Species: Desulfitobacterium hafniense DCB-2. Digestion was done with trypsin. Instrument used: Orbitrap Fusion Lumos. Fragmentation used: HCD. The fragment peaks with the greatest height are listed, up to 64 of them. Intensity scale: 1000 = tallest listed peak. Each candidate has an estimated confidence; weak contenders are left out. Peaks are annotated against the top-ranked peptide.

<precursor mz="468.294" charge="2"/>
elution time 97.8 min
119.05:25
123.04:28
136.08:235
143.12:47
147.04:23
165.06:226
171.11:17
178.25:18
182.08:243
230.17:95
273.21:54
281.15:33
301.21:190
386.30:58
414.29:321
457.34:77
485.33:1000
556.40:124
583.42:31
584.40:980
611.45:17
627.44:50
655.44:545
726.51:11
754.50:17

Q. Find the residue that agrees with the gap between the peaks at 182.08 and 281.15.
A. A residue mass of 99.07, that of valine (V), matches the observed gap of 99.07.

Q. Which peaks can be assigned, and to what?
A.
- 182.08: y1
- 281.15: y2
- 301.21: b1
- 414.29: b2
- 485.33: b3
- 584.40: b4
- 655.44: b5
- 754.50: b6
- 273.21: a1
- 386.30: a2
- 457.34: a3
- 556.40: a4
- 627.44: a5
- 726.51: a6
- 143.12: int(AV-28)
- 171.11: int(AV)
- 136.08: Y immonium
- 230.17: tag ion

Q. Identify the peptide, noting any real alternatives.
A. (tmt)-ALAVAVY (prob. 99%)

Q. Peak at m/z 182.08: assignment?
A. Peak at m/z 182.08, assigned y1: the last residue (Y), charge 1+.